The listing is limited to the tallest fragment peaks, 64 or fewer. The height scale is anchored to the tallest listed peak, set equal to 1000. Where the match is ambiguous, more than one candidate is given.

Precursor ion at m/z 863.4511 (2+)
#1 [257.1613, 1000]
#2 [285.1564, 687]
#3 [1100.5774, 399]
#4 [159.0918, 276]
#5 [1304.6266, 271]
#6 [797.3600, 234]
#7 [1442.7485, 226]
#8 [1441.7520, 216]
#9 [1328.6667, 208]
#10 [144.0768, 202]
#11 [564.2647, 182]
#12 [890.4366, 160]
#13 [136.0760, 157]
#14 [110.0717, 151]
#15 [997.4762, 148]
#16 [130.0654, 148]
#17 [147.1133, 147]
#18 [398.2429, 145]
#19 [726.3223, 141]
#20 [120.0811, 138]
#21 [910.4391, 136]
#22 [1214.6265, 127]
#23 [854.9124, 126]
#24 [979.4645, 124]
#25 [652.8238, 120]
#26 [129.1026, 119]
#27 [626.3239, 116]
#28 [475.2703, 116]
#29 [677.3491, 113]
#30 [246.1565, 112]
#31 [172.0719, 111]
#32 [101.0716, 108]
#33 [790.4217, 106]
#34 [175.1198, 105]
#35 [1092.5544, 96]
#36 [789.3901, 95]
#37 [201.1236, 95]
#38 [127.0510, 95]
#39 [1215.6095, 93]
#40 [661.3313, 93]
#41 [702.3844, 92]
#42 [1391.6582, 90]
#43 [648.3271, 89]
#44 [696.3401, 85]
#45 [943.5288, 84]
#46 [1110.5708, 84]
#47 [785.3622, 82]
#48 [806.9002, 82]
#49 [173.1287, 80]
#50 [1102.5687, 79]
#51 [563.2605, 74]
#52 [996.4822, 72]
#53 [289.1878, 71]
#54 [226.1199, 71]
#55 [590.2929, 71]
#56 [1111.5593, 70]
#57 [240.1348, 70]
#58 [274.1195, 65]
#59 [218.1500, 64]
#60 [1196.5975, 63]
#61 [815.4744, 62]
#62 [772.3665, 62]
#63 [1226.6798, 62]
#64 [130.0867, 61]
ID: (+57.02)-NIINNPLTQADWAAK
Confidence: 0.90
Mods: carbamidomethylation on the N-terminus; Elemental formula: C76H120N22O24; Calculated mass: 1724.8846 Da; Intensity explained: 55%; Backbone bonds with an ion: 13 of 14; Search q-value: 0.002; Protein's organism: Gallus gallus; Observed mass: 1724.888 Da
Peak assignments: 257.1613 (a2), 285.1564 (b2), 1100.5774 (y10), 159.0918 (immonium W), 1442.7485 (y13 M+1), 1441.7520 (y13), 1328.6667 (y12), 144.0768 (a1), 890.4366 (y8), 147.1133 (y1), 398.2429 (b3), 1214.6265 (y11), 129.1026 (y1-H2O), 626.3239 (b5), 475.2703 (y4), 172.0719 (b1), 101.0716 (immonium Q), 789.3901 (y7), 201.1236 (y2-NH3), 661.3313 (y6), 289.1878 (y3), 590.2929 (y5), 218.1500 (y2), 1196.5975 (y11-H2O), 772.3665 (y7-NH3), 130.0867 (y1-NH3)

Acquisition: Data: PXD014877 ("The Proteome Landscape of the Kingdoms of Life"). Sample conditions: organism: Gallus gallus; fraction: high-pH fraction 7. Cleavage enzyme: trypsin. The instrument was Q Exactive, and the fragmentation method was HCD.